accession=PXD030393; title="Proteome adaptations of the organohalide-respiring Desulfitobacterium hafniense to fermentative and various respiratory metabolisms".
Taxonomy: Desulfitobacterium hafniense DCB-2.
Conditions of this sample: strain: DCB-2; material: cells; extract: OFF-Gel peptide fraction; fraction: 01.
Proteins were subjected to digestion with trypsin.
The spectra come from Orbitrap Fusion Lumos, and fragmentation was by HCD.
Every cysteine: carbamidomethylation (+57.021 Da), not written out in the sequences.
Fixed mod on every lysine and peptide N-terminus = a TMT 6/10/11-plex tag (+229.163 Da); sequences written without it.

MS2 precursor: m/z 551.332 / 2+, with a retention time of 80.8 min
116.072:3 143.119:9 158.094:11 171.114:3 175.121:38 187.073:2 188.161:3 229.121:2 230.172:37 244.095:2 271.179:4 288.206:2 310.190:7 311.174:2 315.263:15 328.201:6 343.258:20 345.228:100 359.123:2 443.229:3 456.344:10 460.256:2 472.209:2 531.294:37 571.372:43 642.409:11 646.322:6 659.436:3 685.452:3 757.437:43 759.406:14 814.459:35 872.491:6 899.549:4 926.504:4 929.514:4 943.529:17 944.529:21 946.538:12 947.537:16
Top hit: ILDADGIR
Assignment confidence: secure
Chemical formula: C45[13C]4H85N12[15N]O15
Calculated monoisotopic mass: 1100.6393 Da
Matched intensity: 81%
Cleavages seen: 7 of 7
Protein: Bifunctional protein PyrR (pyrR, B8FT14)
Organism: Desulfitobacterium hafniense
Precursor neutral mass: 1100.649 Da
Explained peaks: 175.12 is y1, 288.21 is y2, 345.23 is y3, 460.26 is y4, 531.29 is y5, 646.32 is y6, 759.41 is y7, 343.26 is b1, 456.34 is b2, 571.37 is b3, 642.41 is b4, 757.44 is b5, 814.46 is b6, 158.09 is y1-NH3, 271.18 is y2-NH3, 328.20 is y3-NH3, 443.23 is y4-NH3, 315.26 is a1, 143.12 is int. GI-CO, 171.11 is int. GI, 187.07 is int. DA, 229.12 is int. LD, 244.10 is int. ADG, 359.12 is int. DADG, 230.17 is whole tag